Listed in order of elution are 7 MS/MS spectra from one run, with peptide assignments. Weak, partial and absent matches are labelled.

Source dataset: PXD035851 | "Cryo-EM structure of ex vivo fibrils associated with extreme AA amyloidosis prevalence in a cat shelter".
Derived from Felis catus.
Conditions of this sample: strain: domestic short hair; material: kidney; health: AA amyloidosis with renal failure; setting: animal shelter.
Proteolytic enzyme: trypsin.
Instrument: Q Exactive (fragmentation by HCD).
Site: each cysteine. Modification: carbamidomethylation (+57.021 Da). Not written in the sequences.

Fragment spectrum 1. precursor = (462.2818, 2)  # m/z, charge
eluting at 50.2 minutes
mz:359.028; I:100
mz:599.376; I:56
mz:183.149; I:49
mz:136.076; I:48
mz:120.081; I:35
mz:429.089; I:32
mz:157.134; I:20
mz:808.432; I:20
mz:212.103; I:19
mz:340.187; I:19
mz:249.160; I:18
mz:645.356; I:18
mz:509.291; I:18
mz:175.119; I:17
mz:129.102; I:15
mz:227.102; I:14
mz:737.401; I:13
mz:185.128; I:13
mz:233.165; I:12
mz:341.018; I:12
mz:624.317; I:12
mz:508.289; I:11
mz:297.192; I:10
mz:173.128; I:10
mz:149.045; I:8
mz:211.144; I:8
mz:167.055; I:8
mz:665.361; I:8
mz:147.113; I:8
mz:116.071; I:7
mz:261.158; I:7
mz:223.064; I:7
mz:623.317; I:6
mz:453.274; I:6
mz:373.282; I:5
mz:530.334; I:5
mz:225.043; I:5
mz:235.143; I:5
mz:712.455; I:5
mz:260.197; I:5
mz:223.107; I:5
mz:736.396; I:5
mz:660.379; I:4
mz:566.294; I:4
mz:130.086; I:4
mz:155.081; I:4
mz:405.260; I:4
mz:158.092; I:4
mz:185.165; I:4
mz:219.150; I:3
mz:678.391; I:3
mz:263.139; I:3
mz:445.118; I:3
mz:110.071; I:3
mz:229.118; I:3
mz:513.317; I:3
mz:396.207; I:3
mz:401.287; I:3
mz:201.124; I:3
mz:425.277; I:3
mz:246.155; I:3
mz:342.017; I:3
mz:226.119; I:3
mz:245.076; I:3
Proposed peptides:
* GGPIPEILK (confidence 0.90)
Cleavage: one end was not made by the enzyme
Matched peaks: {"147.113": "y1", "260.197": "y2", "373.282": "y3", "599.376": "y5", "712.455": "y6", "405.260": "y7(2+)", "212.103": "b3", "129.102": "y1-H2O", "130.086": "y1-NH3", "453.274": "p-H2O(2+)"}

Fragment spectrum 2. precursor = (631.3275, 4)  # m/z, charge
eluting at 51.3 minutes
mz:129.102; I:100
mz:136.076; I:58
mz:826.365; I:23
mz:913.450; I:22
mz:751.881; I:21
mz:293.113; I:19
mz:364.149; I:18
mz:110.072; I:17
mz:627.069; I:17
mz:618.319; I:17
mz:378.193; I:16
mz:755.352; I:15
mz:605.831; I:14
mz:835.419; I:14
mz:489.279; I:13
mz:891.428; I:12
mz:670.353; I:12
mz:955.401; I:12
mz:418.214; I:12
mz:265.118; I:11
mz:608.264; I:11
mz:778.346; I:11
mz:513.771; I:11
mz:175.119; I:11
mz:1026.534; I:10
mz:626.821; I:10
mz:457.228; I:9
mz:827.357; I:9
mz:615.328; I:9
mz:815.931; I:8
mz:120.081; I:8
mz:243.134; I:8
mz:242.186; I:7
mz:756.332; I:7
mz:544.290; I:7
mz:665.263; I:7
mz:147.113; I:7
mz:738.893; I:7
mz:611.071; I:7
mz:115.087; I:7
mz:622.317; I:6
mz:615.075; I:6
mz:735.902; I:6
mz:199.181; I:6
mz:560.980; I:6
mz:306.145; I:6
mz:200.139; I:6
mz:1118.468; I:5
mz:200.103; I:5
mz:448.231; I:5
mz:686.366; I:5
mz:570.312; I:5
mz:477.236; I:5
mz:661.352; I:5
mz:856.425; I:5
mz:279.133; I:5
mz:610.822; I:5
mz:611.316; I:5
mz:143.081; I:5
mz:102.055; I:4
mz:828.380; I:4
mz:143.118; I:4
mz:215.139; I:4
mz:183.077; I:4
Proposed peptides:
* KMM[Oxidation]EEILKYEALIGTHESNIR picked at isotope +1 (confidence 0.60)
* KM[Oxidation]MEEILKYEALIGTHESNIR picked at isotope +1 (confidence 0.35)
Matched peaks for the first candidate: {"175.119": "y1", "489.279": "y4", "618.319": "y5", "378.193": "y6(2+)", "856.425": "y7", "913.450": "y8", "457.228": "y8(2+)", "1026.534": "y9", "513.771": "y9(2+)", "570.312": "y10(2+)", "605.831": "y11(2+)", "670.353": "y12(2+)", "751.881": "y13(2+)", "815.931": "y14(2+)", "544.290": "y14(3+)", "665.263": "b5", "778.346": "b6", "891.428": "b7", "661.352": "y12-H2O(2+)", "615.075": "p-CH4SO(4+)", "626.821": "p-NH3(4+)", "215.139": "internal EI-CO", "242.186": "internal LK", "243.134": "internal EI", "265.118": "internal YE-CO", "293.113": "internal YE", "364.149": "internal YEA", "477.236": "internal YEAL", "102.055": "imm E", "110.072": "imm H", "136.076": "imm Y", "615.328": "p-CH4SO(4+) 13C", "627.069": "p-NH3(4+) 13C"}

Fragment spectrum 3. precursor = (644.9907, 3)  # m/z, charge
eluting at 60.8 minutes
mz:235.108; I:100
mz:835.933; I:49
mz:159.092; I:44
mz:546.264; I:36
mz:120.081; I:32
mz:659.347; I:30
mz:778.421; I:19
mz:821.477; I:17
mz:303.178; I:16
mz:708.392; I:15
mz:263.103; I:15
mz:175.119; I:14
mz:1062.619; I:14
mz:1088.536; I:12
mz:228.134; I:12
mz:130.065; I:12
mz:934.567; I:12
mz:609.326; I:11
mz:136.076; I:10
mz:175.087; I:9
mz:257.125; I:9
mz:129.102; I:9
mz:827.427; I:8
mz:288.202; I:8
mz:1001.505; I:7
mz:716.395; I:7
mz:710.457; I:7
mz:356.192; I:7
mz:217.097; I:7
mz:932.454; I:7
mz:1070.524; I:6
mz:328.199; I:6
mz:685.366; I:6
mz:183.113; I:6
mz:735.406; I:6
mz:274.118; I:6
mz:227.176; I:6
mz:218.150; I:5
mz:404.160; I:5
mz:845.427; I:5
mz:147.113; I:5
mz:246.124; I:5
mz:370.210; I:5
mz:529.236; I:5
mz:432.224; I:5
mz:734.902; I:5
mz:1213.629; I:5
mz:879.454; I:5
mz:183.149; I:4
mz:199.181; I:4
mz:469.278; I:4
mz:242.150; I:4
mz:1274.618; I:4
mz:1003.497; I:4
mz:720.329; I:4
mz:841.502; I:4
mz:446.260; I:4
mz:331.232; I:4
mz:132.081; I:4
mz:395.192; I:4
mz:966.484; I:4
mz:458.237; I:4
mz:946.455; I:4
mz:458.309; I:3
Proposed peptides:
* DFDSVRPVATWLNEQR (confidence 0.75)
Matched peaks: {"175.119": "y1", "303.178": "y2", "432.224": "y3", "546.264": "y4", "659.347": "y5", "845.427": "y6", "1213.629": "y10", "685.366": "y11(2+)", "734.902": "y12(2+)", "778.421": "y13(2+)", "835.933": "y14(2+)", "263.103": "b2", "720.329": "b6", "1088.536": "b10", "1274.618": "b11", "529.236": "y4-NH3", "1070.524": "b10-H2O", "235.108": "a2", "228.134": "internal LN", "458.237": "internal DSVR", "120.081": "imm F", "159.092": "imm W", "735.406": "y12(2+) 13C"}

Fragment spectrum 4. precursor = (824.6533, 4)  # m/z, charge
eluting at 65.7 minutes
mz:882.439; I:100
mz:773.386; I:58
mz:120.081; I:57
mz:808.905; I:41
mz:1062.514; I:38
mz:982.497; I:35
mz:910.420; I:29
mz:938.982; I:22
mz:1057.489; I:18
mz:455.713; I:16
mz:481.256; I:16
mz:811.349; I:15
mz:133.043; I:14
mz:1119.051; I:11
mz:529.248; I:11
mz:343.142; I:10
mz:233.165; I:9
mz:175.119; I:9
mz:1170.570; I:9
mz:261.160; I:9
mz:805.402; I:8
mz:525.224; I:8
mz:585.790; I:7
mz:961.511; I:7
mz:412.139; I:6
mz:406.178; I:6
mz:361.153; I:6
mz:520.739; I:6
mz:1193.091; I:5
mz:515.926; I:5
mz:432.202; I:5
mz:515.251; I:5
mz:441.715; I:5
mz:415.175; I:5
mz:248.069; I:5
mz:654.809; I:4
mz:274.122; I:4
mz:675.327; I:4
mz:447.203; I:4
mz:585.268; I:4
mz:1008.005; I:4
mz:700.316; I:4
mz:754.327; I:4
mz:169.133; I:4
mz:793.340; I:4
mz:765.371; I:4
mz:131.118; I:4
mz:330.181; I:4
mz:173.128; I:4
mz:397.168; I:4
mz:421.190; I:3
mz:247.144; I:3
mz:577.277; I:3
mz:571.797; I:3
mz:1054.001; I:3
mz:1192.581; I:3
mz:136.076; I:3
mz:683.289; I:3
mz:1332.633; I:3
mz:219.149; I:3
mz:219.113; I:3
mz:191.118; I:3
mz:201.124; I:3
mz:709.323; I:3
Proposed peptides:
* NCHIGTQVFLCSLFAPVCLDRPIYPCR picked at isotope +2 (confidence 0.99)
Matched peaks: {"175.119": "y1", "432.202": "y3", "805.402": "y6", "961.511": "y7", "481.256": "y7(2+)", "675.327": "y10(2+)", "773.386": "y12(2+)", "515.926": "y12(3+)", "808.905": "y13(2+)", "882.439": "y14(2+)", "938.982": "y15(2+)", "982.497": "y16(2+)", "1062.514": "y17(2+)", "1119.051": "y18(2+)", "1192.581": "y19(2+)", "412.139": "b3", "525.224": "b4", "683.289": "b6", "811.349": "b7", "406.178": "b7(2+)", "910.420": "b8", "455.713": "b8(2+)", "1057.489": "b9", "529.248": "b9(2+)", "1170.570": "b10", "585.790": "b10(2+)", "709.323": "b12(2+)", "415.175": "y3-NH3", "1054.001": "y17-NH3(2+)", "793.340": "b7-H2O", "447.203": "b8-NH3(2+)", "520.739": "b9-NH3(2+)", "577.277": "b10-NH3(2+)", "700.316": "b12-H2O(2+)", "173.128": "internal SL-CO", "191.118": "internal FA-CO", "201.124": "internal SL", "219.113": "internal FA", "219.149": "internal VF-CO", "233.165": "internal FL-CO", "247.144": "internal VF", "248.069": "internal CS", "261.160": "internal FL", "274.122": "internal LC", "343.142": "internal LCS-H2O", "361.153": "internal LCS", "421.190": "internal FLC", "585.268": "internal PVCLD", "120.081": "imm F", "133.043": "imm C(cam)", "136.076": "imm Y", "1193.091": "y19(2+) 13C"}

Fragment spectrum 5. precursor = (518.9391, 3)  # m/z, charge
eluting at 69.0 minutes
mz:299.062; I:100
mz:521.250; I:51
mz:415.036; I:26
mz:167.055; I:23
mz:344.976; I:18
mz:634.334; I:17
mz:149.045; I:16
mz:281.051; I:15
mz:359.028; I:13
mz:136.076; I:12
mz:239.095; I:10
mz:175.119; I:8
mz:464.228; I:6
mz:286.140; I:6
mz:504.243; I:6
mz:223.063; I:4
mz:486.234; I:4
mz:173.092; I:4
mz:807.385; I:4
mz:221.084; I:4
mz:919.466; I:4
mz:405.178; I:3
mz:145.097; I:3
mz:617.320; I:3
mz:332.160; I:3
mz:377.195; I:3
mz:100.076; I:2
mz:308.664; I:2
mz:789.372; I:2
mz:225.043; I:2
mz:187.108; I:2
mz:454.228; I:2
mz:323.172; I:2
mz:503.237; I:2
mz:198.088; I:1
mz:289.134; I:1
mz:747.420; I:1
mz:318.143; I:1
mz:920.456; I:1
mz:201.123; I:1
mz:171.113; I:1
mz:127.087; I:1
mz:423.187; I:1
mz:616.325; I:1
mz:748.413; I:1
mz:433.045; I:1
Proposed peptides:
* ATYSVLGDILGSAMR picked at isotope +1 (confidence 0.99)
Matched peaks: {"175.119": "y1", "377.195": "y3", "464.228": "y4", "521.250": "y5", "634.334": "y6", "747.420": "y7", "919.466": "y9", "173.092": "b2", "423.187": "b4", "807.385": "b8", "289.134": "y2-NH3", "503.237": "y5-H2O", "616.325": "y6-H2O", "308.664": "y6-H2O(2+)", "318.143": "b3-H2O", "405.178": "b4-H2O", "504.243": "b5-H2O", "789.372": "b8-H2O", "145.097": "a2", "286.140": "internal LGD", "136.076": "imm Y"}

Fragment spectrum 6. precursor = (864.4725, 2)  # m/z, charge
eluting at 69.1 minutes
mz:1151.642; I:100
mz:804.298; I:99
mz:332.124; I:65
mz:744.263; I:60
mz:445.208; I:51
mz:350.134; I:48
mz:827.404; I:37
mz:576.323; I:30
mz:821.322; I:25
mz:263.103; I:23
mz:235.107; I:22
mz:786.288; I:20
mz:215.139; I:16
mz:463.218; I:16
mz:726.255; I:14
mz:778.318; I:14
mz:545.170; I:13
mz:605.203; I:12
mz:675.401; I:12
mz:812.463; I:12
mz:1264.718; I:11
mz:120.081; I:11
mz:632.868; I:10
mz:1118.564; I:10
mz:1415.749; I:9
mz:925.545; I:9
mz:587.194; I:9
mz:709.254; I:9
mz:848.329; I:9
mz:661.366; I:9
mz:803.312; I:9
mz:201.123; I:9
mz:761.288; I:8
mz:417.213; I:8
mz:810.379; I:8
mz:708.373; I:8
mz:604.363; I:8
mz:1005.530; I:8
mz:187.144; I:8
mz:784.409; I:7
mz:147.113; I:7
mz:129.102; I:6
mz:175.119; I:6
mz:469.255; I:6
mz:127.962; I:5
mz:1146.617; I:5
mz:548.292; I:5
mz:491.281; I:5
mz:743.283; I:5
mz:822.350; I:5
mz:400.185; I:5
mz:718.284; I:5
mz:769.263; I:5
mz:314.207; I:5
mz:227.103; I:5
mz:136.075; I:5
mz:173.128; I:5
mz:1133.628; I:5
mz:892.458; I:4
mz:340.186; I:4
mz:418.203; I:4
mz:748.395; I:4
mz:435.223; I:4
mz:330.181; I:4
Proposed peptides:
* DFSLLPELHALSSGLK picked at isotope +1 (confidence 0.99)
Matched peaks: {"147.113": "y1", "491.281": "y5", "604.363": "y6", "675.401": "y7", "812.463": "y8", "925.545": "y9", "1151.642": "y11", "576.323": "y11(2+)", "1264.718": "y12", "632.868": "y12(2+)", "263.103": "b2", "350.134": "b3", "463.218": "b4", "129.102": "y1-H2O", "1133.628": "y11-H2O", "332.124": "b3-H2O", "445.208": "b4-H2O", "235.107": "a2", "435.223": "a4", "173.128": "internal SL-CO", "201.123": "internal SL", "227.103": "internal PE", "314.207": "internal SLL", "340.186": "internal LPE", "661.366": "internal PELHAL", "120.081": "imm F"}

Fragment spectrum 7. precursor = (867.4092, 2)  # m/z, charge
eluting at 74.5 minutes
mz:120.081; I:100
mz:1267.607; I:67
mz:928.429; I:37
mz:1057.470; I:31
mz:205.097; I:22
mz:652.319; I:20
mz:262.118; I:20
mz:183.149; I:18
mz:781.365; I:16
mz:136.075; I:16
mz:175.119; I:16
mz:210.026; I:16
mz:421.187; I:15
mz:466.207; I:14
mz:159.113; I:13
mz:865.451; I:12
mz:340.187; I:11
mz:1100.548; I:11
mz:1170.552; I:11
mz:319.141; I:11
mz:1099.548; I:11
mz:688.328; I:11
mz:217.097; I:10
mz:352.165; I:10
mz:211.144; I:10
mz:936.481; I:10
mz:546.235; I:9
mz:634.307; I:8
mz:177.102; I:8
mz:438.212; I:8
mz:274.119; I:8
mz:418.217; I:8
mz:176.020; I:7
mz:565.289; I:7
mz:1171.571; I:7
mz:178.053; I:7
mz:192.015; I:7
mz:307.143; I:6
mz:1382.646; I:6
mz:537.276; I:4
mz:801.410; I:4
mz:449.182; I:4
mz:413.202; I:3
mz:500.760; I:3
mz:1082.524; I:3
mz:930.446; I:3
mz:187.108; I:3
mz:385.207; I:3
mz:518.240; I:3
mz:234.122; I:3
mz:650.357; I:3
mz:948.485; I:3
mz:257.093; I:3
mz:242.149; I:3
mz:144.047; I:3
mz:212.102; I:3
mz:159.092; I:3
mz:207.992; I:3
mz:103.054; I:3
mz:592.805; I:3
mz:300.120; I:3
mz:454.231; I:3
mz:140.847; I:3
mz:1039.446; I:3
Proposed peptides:
* FGFNPLEFESFGWR picked at isotope +1 (confidence 0.98)
Matched peaks: {"175.119": "y1", "418.217": "y3", "565.289": "y4", "652.319": "y5", "781.365": "y6", "928.429": "y7", "1057.470": "y8", "1170.552": "y9", "1267.607": "y10", "634.307": "y10(2+)", "205.097": "b2", "352.165": "b3", "466.207": "b4", "449.182": "b4-NH3", "546.235": "b5-NH3", "177.102": "a2", "438.212": "a4", "183.149": "internal PL-CO", "211.144": "internal PL", "212.102": "internal NP", "234.122": "internal FN-CO", "262.118": "internal FN", "319.141": "internal GFN", "340.187": "internal PLE", "454.231": "internal NPLE", "120.081": "imm F", "159.092": "imm W"}